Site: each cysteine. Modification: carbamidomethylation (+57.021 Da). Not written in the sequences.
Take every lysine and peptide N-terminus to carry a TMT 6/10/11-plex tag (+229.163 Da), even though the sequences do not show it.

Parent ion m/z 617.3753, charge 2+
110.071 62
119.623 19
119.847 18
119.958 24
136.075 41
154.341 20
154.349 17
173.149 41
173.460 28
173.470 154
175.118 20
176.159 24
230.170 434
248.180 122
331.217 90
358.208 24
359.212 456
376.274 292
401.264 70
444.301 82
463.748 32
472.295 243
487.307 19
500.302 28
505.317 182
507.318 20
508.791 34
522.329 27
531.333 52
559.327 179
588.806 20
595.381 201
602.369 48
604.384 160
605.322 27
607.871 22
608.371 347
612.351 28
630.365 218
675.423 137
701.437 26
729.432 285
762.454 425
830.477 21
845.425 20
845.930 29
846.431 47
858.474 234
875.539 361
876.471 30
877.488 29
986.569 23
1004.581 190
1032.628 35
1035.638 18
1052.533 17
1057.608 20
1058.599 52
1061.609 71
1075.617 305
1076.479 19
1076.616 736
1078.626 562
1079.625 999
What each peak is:
| m/z | ion |
|---|---|
| 230.170 | whole tag |
| 331.217 | a1 |
| 359.212 | b1 |
| 376.274 | y1 |
| 444.301 | a2 |
| 472.295 | b2 |
| 487.307 | y2-H2O |
| 505.317 | y2 |
| 531.333 | a3 |
| 559.327 | b3 |
| 602.369 | a4 |
| 604.384 | y3 |
| 608.371 | parent-H2O++ |
| 612.351 | b4-H2O |
| 630.365 | b4 |
| 675.423 | y4 |
| 701.437 | a5 |
| 729.432 | b5 |
| 762.454 | y5 |
| 830.477 | a6 |
| 858.474 | b6 |
| 875.539 | y6 |
Candidate sequences:
1) EISAVEK (firm)
Modifications: only the fixed ones
Mass error: -1.7 ppm
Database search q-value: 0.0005
From protein: F-actin-capping protein subunit alpha (CTHT_0041430, P9WF01)
Protein's organism: Chaetomium thermophilum
Residues whose order the peaks leave open: none

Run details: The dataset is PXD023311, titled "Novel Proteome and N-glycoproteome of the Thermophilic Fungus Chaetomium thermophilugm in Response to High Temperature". The sample was sourced from Thermochaetoides thermophila. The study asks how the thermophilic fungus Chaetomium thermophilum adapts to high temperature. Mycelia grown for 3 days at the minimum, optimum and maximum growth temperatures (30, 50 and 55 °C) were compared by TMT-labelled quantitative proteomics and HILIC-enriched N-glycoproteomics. The enzyme used for digestion was trypsin. Fragmentation by HCD; spectra measured on Q Exactive Plus.